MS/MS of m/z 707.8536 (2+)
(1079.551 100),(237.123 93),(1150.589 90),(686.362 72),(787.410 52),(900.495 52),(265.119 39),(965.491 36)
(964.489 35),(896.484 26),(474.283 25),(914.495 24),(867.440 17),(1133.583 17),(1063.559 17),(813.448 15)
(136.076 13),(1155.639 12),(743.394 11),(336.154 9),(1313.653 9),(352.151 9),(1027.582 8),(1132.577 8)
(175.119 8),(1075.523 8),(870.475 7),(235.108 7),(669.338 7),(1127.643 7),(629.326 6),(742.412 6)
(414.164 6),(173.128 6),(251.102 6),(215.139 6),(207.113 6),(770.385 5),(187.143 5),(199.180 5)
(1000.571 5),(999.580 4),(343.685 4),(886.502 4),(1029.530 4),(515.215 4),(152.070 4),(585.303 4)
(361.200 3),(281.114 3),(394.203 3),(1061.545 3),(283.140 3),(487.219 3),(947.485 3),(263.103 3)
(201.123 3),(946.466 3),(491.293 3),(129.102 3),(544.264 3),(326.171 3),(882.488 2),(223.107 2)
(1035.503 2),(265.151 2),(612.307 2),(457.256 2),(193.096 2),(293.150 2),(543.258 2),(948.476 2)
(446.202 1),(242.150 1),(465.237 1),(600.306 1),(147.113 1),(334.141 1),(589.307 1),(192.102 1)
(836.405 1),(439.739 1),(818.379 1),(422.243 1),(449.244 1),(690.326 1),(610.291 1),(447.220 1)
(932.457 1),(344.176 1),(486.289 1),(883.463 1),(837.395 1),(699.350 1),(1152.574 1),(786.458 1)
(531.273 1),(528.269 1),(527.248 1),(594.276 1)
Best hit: unassigned
Neutral mass: 1413.693 Da

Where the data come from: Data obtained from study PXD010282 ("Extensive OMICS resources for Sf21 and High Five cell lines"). The study covers Spodoptera frugiperda and Trichoplusia ni. Digestion protease: trypsin. Processing: isotope clusters collapsed and converted to charge 1; other peaks left as measured.